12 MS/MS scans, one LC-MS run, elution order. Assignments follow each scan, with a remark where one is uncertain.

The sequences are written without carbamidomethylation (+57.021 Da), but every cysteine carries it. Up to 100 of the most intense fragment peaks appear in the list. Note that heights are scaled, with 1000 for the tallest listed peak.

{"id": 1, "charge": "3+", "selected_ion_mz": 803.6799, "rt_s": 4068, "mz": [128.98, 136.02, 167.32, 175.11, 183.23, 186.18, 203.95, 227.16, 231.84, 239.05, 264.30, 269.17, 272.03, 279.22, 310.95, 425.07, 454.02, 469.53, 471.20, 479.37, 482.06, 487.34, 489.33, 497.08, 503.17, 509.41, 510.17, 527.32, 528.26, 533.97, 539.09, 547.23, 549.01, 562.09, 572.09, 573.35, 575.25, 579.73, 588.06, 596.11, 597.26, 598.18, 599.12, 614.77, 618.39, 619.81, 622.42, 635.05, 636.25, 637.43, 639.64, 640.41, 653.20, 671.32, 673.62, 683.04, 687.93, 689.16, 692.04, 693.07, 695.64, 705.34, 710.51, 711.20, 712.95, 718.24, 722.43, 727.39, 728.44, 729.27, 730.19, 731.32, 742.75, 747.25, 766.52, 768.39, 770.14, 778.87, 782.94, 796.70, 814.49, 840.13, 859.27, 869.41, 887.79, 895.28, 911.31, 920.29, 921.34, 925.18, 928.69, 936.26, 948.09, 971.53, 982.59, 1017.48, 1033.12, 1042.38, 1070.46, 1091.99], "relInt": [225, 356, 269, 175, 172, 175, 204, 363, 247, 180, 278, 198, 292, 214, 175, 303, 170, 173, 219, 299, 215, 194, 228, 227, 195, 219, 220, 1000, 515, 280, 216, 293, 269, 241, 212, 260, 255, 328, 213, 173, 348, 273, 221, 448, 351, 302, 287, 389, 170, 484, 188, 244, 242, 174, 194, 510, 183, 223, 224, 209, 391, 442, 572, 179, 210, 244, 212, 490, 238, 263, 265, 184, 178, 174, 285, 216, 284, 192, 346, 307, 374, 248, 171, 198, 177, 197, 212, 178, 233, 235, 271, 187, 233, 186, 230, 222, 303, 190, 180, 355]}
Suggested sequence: S[+79.9663]DESAHTSSSPEANNSSLPASPR selected as M+1 - 0.55; SDES[+79.9663]AHTSSSPEANNSSLPASPR selected as M+1 - 0.20; SDESAHTSSS[+79.9663]PEANNSSLPASPR selected as M+1 - 0.10
Protein: Vacuole transporter chaperone complex subunit 5 (VTC5, P38966)
Peak assignments for the leading candidate: 527.32 y5, 727.39 y7, 637.43 y19+++, 635.05 b13-H3PO4++, 814.49 y8, 272.03 y2, 640.41 y6, 728.44 y7 isotope, 692.04 b14-H3PO4++, 689.16 b6-H2O, 895.28 b8, 1042.38 y10, 920.29 y18++, 175.11 y1

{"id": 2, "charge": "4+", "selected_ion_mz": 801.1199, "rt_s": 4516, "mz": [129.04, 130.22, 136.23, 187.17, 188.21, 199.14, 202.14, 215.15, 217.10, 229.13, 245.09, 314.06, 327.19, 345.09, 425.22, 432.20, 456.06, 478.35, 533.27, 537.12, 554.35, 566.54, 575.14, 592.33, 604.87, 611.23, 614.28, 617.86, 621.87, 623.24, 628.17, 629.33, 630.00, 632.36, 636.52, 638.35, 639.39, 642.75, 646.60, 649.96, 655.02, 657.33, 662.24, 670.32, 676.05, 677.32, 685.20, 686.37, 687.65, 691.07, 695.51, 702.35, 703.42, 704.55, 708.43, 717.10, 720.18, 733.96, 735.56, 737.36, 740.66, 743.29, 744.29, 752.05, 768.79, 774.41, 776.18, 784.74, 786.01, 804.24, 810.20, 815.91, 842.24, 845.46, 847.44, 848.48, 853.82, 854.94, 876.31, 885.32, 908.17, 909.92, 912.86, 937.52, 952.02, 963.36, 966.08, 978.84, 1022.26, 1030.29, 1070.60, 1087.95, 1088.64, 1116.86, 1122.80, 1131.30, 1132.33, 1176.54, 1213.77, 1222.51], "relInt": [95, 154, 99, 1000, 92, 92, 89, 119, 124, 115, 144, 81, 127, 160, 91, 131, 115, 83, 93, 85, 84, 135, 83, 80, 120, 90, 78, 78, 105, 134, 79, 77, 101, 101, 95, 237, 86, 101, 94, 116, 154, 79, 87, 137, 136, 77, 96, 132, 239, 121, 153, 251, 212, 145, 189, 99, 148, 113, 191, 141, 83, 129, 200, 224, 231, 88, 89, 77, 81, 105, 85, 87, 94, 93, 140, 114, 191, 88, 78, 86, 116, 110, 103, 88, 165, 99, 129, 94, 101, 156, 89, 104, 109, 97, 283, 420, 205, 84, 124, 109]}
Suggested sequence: TIDES[+79.9663]NSISDENNVDNKREDVNVTSPTK selected as M+1 - 0.50; TIDESNS[+79.9663]ISDENNVDNKREDVNVTSPTK selected as M+1 - 0.30; T[+79.9663]IDESNSISDENNVDNKREDVNVTSPTK selected as M+1 - 0.10
Protein: Vacuolar protein sorting-associated protein 41 (VPS41, P38959)
Peak assignments for the leading candidate: 187.17 a2, 1131.30 y20++, 345.09 y3, 1030.29 y18++, 432.20 y4, 215.15 b2, 632.36 y6, 533.27 y5, 845.46 y8, 614.28 y6-H2O

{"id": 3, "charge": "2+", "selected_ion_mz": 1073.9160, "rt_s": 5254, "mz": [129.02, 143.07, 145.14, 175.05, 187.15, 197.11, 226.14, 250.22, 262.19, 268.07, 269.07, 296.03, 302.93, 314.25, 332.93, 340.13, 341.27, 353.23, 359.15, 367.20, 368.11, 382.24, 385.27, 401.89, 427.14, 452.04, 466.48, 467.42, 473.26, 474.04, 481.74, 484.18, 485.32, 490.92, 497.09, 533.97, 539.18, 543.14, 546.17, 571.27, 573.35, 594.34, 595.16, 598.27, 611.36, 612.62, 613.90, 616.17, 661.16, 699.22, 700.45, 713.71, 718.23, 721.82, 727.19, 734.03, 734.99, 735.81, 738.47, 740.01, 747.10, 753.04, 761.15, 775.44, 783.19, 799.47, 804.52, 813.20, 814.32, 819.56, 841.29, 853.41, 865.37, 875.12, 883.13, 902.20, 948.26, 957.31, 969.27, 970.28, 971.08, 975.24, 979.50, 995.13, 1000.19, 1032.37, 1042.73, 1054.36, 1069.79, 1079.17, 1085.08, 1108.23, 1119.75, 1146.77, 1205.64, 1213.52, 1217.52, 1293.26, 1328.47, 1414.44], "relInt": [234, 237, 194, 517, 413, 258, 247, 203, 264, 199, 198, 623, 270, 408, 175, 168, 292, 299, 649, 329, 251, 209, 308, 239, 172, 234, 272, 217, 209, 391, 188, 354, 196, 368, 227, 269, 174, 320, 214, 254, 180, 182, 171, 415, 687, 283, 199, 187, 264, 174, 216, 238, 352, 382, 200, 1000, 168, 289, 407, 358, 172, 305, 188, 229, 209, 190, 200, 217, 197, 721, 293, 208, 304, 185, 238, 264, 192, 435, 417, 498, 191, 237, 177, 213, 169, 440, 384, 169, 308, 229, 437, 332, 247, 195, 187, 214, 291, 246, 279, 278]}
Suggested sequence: ELAAVS[+79.9663]S[+79.9663]DEDNEDHDIAR selected as M+1 - 0.99
Modified residues: phosphorylation on S6 and phosphorylation on S7
Protein: U3 small nucleolar RNA-associated protein 14 (UTP14, Q04500)
Peak assignments: 611.36 y5, 359.15 y3, 296.03 b3-H2O, 175.05 y1, 969.27 y8, 314.25 b3, 474.04 y4, 484.18 b5, 367.20 b4-H2O, 543.14 y9++, 385.27 b4, 1328.47 y11, 1079.17 b10-H3PO4, 1213.52 y10

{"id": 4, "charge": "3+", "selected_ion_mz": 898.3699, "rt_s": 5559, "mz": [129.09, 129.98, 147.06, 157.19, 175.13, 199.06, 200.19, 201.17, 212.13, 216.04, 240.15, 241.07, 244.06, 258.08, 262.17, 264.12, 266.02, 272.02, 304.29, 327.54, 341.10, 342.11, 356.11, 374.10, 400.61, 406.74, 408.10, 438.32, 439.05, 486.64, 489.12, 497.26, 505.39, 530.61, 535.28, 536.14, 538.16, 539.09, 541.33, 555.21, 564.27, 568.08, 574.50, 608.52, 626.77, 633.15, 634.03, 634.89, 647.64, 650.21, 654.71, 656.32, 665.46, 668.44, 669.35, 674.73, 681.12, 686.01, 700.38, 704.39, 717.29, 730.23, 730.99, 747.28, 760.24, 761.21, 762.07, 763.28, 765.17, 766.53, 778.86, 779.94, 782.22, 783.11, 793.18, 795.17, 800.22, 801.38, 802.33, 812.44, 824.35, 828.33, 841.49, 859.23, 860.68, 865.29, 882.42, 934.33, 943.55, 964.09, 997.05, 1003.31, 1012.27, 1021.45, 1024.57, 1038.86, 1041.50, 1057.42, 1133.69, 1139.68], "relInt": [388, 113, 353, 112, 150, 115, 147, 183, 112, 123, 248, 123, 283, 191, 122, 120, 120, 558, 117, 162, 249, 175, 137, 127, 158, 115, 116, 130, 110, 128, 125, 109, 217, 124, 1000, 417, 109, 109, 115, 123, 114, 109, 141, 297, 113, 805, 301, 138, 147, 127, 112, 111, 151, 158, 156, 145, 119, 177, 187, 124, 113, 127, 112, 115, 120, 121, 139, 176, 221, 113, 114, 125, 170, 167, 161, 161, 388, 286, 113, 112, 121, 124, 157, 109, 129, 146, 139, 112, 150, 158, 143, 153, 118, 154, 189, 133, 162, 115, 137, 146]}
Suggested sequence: SSSSTSLNSHSPLMT[+79.9663]AM[+15.9949]EDPPS[+79.9663]PR selected as M+1 - 0.25; SS[+79.9663]SSTSLNSHSPLMTAM[+15.9949]EDPPS[+79.9663]PR selected as M+1 - 0.15; SSSSTSLNSHS[+79.9663]PLMTAM[+15.9949]EDPPS[+79.9663]PR selected as M+1 - 0.15; S[+79.9663]SSSTSLNSHSPLMTAM[+15.9949]EDPPS[+79.9663]PR selected as M+1 - 0.10
Peak assignments for the leading candidate: 535.28 y5-H3PO4, 633.15 y5, 272.02 y2, 800.22 y13-H2O++, 147.06 a2, 634.03 y5 isotope, 244.06 b3-H2O, 341.10 y3-H3PO4, 175.13 y1 or b2, 650.21 b7 or y6-H3PO4, 1057.42 b11-H2O, 747.28 b8-NH3, 439.05 y3, 859.23 y7-H2O or b17-H3PO4++, 538.16 b11++

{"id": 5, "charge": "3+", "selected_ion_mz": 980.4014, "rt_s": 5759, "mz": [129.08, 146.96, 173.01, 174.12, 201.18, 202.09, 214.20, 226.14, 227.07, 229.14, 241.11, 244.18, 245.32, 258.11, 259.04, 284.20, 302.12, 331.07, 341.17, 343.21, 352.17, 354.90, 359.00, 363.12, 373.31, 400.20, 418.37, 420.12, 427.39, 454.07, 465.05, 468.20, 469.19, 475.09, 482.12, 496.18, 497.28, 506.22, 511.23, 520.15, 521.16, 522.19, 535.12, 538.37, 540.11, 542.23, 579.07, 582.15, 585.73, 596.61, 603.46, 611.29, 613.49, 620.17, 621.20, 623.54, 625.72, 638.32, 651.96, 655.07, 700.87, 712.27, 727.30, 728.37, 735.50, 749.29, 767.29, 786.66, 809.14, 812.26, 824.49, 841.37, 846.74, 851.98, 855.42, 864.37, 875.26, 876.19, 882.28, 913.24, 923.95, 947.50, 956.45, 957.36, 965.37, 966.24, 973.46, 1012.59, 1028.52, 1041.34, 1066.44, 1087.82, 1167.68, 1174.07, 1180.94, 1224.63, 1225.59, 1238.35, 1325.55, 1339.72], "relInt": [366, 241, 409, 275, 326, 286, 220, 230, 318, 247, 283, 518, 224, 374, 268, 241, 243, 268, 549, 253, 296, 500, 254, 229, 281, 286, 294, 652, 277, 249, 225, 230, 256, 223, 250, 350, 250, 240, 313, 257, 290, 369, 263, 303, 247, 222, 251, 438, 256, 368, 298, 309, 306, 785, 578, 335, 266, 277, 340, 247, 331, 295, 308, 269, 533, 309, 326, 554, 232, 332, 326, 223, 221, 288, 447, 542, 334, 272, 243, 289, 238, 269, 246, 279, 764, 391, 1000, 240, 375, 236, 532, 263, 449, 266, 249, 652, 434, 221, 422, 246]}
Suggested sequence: SNES[+79.9663]LDDNEEEDGVTGTTTEDVTGTSR selected as M+1 - 0.90
Modified residues: phosphorylation on S4
Protein: Cruciform DNA-recognizing protein 1 (CRP1, P38845)
Peak assignments: 620.17 y6, 965.37 y9, 420.12 y4, 1224.63 y12, 864.37 y8, 1066.44 y10, 1167.68 y11, 1225.59 y12 isotope, 1325.55 y13, 966.24 y9 isotope, 611.29 b5, 521.16 y5, 947.50 p-H3PO4+++, 331.07 b3, 363.12 y3

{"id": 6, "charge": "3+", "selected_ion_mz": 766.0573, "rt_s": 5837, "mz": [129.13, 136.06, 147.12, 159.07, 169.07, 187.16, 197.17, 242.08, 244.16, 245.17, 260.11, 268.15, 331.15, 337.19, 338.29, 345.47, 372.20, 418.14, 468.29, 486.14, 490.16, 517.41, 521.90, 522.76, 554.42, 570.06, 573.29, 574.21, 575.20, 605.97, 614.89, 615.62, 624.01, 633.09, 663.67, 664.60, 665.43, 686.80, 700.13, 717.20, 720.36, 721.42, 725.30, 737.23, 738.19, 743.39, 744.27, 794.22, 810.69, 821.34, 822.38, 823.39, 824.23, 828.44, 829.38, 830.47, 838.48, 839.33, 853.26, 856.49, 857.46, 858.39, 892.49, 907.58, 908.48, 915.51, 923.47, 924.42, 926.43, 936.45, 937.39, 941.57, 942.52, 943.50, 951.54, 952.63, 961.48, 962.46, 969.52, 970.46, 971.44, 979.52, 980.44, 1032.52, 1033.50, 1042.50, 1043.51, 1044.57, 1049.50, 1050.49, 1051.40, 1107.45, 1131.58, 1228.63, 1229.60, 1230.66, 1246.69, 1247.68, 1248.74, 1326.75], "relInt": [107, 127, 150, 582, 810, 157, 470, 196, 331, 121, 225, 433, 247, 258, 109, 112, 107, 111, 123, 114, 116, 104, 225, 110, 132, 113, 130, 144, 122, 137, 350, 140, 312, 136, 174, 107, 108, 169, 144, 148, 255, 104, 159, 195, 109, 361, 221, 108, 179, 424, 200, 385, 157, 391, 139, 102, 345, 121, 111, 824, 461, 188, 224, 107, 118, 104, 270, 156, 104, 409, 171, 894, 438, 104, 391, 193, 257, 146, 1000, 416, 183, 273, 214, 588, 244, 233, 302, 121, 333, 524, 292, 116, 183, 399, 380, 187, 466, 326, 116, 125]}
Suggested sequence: RNQSSLGLIPVAS[+79.9663]ATSNTSSPK selected as M+1 - 0.50; RNQSS[+79.9663]LGLIPVASATSNTSSPK selected as M+1 - 0.35; RNQS[+79.9663]SLGLIPVASATSNTSSPK selected as M+1 - 0.05
Protein: Vacuolar membrane protein YNL058C (YNL058C, P53947)
Peak assignments for the leading candidate: 969.52 b9, 856.49 b8, 857.46 b8 isotope, 821.34 y8, 970.46 b9 isotope, 951.54 b9-H2O, 743.39 b7, 838.48 b8-H2O, 244.16 y2, 961.48 y10-H3PO4, 720.36 y7, 331.15 y3, 260.11 y5++, 892.49 y9, 744.27 b7 isotope, 822.38 y8 isotope, 952.63 b9-H2O isotope, 1131.58 y12-H3PO4, 147.12 y1, 962.46 y10-H3PO4 isotope, 615.62 y12++, 573.29 b5, 136.06 b2++, 839.33 b8-H2O isotope, 418.14 y4, 129.13 a1 or y1-H2O, 372.20 b7++, 721.42 y7 isotope

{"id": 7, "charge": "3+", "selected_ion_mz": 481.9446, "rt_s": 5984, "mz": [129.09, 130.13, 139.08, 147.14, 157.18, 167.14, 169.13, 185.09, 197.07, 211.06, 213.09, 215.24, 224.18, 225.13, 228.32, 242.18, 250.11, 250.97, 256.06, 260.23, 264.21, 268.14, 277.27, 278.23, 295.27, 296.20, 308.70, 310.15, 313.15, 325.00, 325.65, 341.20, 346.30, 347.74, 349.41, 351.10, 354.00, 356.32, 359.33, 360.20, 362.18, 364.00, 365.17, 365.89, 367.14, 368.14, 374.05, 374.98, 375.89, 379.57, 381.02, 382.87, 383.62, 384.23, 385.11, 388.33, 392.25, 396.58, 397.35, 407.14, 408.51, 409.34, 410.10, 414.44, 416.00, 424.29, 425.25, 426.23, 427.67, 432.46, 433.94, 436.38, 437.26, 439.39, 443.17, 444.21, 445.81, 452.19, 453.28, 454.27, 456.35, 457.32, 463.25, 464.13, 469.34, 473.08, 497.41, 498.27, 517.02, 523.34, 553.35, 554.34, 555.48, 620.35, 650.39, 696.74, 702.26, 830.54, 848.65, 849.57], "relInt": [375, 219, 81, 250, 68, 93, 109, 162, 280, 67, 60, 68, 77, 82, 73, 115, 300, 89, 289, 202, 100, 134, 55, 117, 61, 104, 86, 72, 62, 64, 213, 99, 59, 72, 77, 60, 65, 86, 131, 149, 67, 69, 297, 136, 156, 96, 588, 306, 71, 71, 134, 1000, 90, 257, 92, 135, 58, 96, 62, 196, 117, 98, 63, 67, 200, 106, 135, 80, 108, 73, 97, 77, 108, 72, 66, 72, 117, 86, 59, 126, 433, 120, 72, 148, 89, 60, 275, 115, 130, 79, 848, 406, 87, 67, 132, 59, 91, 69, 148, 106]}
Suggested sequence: KLAALES[+79.9663]PPPVLK selected as M+1 - 0.99
Modified residues: phosphorylation on S7
Protein: Vacuolar protein sorting-associated protein 1 (VPS1, P21576)
Peak assignments: 553.35 y5, 456.35 y4, 554.34 y5 isotope, 129.09 y1-H2O, 497.41 b5, 384.23 b4, 147.14 y1, 325.65 y6++, 260.23 y2, 650.39 y6, 359.33 y3, 517.02 y10-H3PO4++, 457.32 y4 isotope, 242.18 b2, 498.27 b5 isotope, 296.20 b3-NH3, 385.11 b4 isotope, 469.34 a5, 356.32 a4, 224.18 b2-H2O, 157.18 b3++, 313.15 b3, 295.27 b3-H2O

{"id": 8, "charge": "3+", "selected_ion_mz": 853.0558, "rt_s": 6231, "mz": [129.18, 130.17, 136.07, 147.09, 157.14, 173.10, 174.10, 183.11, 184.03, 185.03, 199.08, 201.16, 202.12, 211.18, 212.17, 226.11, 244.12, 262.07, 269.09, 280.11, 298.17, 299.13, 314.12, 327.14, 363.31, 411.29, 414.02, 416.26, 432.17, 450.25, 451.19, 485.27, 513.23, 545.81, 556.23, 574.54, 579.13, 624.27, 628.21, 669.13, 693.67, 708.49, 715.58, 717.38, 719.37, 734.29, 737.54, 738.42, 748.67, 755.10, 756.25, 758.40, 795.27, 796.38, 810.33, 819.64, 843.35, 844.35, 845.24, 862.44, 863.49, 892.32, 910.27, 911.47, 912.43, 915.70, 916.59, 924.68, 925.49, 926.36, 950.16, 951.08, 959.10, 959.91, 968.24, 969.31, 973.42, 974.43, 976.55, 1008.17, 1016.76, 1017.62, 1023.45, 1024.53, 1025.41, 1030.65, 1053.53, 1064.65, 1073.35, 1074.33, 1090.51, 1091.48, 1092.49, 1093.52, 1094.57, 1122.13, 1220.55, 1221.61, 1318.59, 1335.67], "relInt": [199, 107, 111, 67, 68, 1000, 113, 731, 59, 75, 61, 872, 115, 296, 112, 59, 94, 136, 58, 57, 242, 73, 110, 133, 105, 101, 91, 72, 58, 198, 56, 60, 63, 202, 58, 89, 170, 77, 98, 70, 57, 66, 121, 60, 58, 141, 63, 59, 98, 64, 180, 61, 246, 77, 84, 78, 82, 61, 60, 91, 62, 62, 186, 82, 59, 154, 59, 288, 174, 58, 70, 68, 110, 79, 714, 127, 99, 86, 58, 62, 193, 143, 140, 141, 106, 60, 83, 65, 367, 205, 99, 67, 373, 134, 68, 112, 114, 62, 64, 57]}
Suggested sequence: SILPISPNDADDKS[+79.9663]IDSEESTDK selected as M+1 - 0.98
Modified residues: phosphorylation on S14
Protein: Conserved oligomeric Golgi complex subunit 3 (COG3, P40094)
Peak assignments: 173.10 a2, 201.16 b2, 183.11 b2-H2O, 968.24 y18-H3PO4++, 1092.49 y10-H3PO4, 1073.35 y19++, 795.27 y7, 450.25 y4, 1016.76 y18++, 910.27 y8, 579.13 y5, 1024.53 y19-H3PO4++, 1023.45 y9, 262.07 y2, 1093.52 y10-H3PO4 isotope, 1220.55 y11-H3PO4 or b12-H2O, 1122.13 y20++, 314.12 b3, 363.31 y3, 411.29 b4, 973.42 y17++, 244.12 y2-H2O, 810.33 y14++, 911.47 y8 isotope, 796.38 y7 isotope, 147.09 y1, 1318.59 y11, 892.32 y8-H2O, 717.38 y12++, 432.17 y4-H2O, 1335.67 y12-H3PO4, 451.19 y4 isotope

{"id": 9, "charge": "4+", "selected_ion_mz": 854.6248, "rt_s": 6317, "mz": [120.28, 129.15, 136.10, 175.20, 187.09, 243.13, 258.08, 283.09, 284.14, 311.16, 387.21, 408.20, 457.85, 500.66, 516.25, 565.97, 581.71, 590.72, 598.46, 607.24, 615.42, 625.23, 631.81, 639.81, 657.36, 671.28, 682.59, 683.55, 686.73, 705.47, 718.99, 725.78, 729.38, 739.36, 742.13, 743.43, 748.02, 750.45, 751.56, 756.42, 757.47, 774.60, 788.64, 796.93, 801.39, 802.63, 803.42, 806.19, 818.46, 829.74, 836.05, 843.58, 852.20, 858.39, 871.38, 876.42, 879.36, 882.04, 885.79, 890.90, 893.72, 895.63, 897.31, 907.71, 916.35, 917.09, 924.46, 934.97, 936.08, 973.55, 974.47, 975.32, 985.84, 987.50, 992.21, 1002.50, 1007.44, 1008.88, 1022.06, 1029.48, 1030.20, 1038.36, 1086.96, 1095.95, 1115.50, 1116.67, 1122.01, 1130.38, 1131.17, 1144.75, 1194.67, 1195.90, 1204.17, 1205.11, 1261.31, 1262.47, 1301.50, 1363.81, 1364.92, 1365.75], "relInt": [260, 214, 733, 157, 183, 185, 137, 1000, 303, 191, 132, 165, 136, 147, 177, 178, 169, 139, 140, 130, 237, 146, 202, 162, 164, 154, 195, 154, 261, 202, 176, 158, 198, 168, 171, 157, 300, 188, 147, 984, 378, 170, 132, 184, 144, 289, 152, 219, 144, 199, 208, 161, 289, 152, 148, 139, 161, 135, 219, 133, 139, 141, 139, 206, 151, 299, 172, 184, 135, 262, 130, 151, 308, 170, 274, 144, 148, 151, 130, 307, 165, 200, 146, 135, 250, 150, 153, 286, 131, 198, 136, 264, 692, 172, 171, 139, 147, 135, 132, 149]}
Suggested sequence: FYGEDANNFS[+79.9663]DQDETTHTFKEENVELVR selected as M+1 - 0.90; FY[+79.9663]GEDANNFSDQDETTHTFKEENVELVR selected as M+1 - 0.05
Modified residues: phosphorylation on S10
Protein: RNA polymerase-associated protein LEO1 (LEO1, P38439)
Peak assignments for the leading candidate: 283.09 a2, 136.10 imm Y, 852.20 y14++, 1115.50 y9, 615.42 y5, 729.38 y6, 311.16 b2, 516.25 y4, 987.50 y8, 175.20 y1, 858.39 y7 or b15-H3PO4++, 1116.67 y9 isotope, 1363.81 y11, 1364.92 y11 isotope, 387.21 y3

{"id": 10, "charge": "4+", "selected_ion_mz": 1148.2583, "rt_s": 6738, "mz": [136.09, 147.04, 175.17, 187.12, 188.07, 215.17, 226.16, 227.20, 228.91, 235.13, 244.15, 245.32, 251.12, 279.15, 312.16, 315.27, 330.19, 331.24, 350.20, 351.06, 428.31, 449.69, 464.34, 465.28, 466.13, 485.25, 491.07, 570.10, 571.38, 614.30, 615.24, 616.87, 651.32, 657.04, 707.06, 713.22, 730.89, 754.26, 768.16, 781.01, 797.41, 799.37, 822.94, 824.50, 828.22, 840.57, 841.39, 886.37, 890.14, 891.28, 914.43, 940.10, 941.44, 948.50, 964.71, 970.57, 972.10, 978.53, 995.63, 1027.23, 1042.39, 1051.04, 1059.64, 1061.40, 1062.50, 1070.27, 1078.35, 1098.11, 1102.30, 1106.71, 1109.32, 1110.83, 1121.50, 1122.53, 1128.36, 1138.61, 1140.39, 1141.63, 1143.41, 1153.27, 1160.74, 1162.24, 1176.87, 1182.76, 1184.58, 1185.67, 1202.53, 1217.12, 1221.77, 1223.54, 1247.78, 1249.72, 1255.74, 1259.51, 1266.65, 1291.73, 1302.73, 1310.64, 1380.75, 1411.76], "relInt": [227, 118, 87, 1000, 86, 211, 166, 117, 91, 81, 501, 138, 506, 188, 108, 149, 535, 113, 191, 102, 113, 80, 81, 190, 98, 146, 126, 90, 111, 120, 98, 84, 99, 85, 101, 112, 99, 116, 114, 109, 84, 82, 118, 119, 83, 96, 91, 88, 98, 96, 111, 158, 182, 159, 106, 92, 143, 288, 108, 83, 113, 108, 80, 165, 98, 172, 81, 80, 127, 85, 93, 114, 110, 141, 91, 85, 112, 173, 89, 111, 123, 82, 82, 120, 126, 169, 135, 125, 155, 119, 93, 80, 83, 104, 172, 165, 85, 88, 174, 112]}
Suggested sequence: TLDYADFADDSEEIKDEDVDHQTS[+79.9663]DLENNNNDKVEGLAPK selected as M+1 - 0.40; TLDYADFADDSEEIKDEDVDHQT[+79.9663]SDLENNNNDKVEGLAPK selected as M+1 - 0.30; TLDYADFADDS[+79.9663]EEIKDEDVDHQTSDLENNNNDKVEGLAPK selected as M+1 - 0.10; TLDY[+79.9663]ADFADDSEEIKDEDVDHQTSDLENNNNDKVEGLAPK selected as M+1 - 0.05
Protein: Vacuolar protein sorting-associated protein VTA1 (VTA1, Q06263)
Peak assignments for the leading candidate: 187.12 a2, 330.19 b3, 244.15 y2, 136.09 imm Y, 215.17 b2, 465.28 a4, 226.16 y2-H2O, 315.27 y3, 485.25 y5, 1184.58 y11, 614.30 y6, 824.50 y8-NH3, 147.04 y1, 428.31 y4, 312.16 b3-H2O, 707.06 y13++, 651.32 a6, 1059.64 b27+++, 449.69 b8++

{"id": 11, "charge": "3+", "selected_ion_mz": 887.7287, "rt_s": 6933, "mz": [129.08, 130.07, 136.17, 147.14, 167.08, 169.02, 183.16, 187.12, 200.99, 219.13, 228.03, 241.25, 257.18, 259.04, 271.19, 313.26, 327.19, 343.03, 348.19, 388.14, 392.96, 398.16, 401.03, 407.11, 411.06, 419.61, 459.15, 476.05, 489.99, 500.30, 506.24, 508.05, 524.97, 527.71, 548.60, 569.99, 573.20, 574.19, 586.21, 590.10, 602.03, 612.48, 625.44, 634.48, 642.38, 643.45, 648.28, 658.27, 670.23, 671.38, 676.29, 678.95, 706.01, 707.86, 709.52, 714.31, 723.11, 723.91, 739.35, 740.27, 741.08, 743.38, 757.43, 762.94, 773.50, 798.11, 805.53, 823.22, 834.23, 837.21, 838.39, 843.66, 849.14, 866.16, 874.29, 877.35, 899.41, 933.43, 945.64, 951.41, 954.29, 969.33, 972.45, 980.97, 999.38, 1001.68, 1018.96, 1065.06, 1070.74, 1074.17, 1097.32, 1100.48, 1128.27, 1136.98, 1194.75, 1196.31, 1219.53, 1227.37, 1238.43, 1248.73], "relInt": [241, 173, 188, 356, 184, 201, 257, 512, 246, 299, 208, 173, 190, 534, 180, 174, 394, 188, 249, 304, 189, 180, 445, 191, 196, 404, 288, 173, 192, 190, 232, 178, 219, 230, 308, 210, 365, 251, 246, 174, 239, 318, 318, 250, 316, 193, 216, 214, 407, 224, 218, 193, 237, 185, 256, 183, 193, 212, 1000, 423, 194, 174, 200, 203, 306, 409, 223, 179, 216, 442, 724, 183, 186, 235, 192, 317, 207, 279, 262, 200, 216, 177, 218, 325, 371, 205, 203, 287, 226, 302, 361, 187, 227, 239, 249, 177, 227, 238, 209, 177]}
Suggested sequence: EEFAAAPNDTSSGTNAM[+15.9949]LPS[+79.9663]PESLK selected as M+1 - 0.95
Modified residues: oxidation on M17 and phosphorylation on S20
Protein: SWI/SNF chromatin-remodeling complex subunit SNF5 (SNF5, P18480)
Peak assignments: 739.35 y7-H3PO4, 259.04 b2, 837.21 y7, 999.38 y9-H3PO4, 573.20 y5, 1097.32 y9, 147.14 y1, 642.38 y6-H3PO4, 773.50 b16-H2O++, 388.14 b3-H2O, 459.15 b4-H2O or y4-NH3, 933.43 y8-NH3, 129.08 y1-H2O, 1128.27 y22++, 476.05 y4 or y8++

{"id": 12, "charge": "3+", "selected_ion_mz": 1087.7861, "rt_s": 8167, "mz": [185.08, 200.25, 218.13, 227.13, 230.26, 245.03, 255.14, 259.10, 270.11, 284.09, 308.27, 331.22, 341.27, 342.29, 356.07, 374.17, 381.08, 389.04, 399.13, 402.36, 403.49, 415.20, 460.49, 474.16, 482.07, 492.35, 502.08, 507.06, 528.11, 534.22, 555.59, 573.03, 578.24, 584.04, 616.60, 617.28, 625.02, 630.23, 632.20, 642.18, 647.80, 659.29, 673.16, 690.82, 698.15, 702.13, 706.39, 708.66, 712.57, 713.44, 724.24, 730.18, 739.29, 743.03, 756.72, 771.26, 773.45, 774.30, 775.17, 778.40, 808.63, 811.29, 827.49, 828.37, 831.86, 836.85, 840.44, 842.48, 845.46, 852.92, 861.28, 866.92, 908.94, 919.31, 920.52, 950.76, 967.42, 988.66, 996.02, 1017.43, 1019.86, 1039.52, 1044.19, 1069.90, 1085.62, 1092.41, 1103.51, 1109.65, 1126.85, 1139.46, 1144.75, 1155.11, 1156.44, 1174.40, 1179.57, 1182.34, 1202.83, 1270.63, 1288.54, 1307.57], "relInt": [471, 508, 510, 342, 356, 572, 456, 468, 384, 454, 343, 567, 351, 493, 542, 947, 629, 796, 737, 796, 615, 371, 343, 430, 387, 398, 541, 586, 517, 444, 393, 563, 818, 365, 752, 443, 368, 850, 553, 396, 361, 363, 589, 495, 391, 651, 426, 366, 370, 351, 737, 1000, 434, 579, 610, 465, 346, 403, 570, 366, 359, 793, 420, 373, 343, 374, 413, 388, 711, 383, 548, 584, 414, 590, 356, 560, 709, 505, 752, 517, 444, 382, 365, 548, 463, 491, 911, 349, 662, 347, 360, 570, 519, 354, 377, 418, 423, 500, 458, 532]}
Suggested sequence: NTS[+79.9663]NTDDNVDDIGDEEDEVEDEASAVALAK selected as M+1 - 0.30; NT[+79.9663]SNTDDNVDDIGDEEDEVEDEASAVALAK selected as M+1 - 0.30; NTSNT[+79.9663]DDNVDDIGDEEDEVEDEASAVALAK selected as M+1 - 0.20
Protein: Histone deacetylase complex subunit CTI6 (CTI6, Q08923)
Peak assignments for the leading candidate: 1103.51 y11, 402.36 y4, 331.22 y3, 1156.44 b10, 218.13 y2, 852.92 y16++, 659.29 y7

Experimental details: The material is from Saccharomyces cerevisiae. Enzyme: trypsin. Source instrument: Orbitrap Fusion Lumos. Fragment tolerance: 0.5 m/z.